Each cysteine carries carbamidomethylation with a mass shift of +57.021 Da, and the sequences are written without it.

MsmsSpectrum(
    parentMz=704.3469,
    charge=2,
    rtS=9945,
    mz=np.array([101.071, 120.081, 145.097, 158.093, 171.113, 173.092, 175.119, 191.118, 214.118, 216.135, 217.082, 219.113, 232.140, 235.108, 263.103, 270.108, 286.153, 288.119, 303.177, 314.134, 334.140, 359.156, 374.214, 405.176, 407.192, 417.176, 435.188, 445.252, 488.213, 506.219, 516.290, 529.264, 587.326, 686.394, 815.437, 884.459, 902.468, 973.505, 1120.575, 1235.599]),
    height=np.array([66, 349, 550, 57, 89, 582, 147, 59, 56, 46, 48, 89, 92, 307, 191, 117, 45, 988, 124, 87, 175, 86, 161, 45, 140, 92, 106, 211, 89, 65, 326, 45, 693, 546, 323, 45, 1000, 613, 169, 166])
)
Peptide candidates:
1. TADFASEVAAAAAGR (high, 99%)
Modifications: none; Formula: C59H94N18O22; Calculated mass: 1406.6790 Da; Precursor mass error: +0.2 ppm; Bond coverage: 13 of 14; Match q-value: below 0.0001; Protein: Elongation factor Ts (tsf, Q7WJ93); Residues: 277-291; Taxon: Bordetella bronchiseptica
Annotation:
ion	m/z
y10	902.468
b3	288.119
y7	587.326
y11	973.505
b2	173.092
a2	145.097
y8	686.394
imm(F)	120.081
y6	516.290
y9	815.437
DF-CO internal	235.108
y5	445.252
DF internal	263.103
ADF internal	334.140
y12	1120.575
y13	1235.599
y4	374.214
y1	175.119
a4	407.192
y3	303.177
b3-H2O	270.108
b4	435.188
y2	232.140
b4-H2O	417.176
FA internal	219.113
b5-H2O	488.213
VA internal	171.113
b5	506.219
FA-CO internal	191.118
y1-NH3	158.093
AAA internal	214.118
SE internal	217.082
ADFA internal	405.176
y3-NH3	286.153
y10-H2O	884.459

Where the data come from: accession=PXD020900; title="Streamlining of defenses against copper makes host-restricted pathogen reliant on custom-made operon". Derived from Bordetella bronchiseptica. Sample conditions: material: cells; medium: Stainer-Scholte medium. Enzyme used for proteolysis: trypsin. Spectra from Q Exactive.